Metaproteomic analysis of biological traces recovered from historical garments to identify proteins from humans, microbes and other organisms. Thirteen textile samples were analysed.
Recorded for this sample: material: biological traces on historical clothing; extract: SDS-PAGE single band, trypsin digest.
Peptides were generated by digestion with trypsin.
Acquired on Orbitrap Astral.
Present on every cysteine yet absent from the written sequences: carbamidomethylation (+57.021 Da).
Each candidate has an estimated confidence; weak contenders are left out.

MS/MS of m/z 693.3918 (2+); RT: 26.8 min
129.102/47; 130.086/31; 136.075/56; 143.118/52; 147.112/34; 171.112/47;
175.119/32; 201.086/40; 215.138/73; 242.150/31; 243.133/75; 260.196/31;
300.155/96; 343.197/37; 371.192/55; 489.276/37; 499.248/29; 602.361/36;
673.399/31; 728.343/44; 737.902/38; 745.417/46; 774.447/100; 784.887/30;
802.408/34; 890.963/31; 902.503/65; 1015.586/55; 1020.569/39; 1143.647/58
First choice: LEGALQTALSLNR
How sure: 0.99
Modifications: none; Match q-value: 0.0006; Measured neutral mass: 1384.769 Da
Fragment annotation: {"y7": 774.447, "b3": 300.155, "b2": 243.133, "a2": 215.138, "y8": 902.503, "y11": 1143.647, "y9": 1015.586, "b4": 371.192, "a4": 343.197, "y4": 489.276, "y5": 602.361, "y1": 175.119, "LQ internal": 242.150, "y6": 673.399}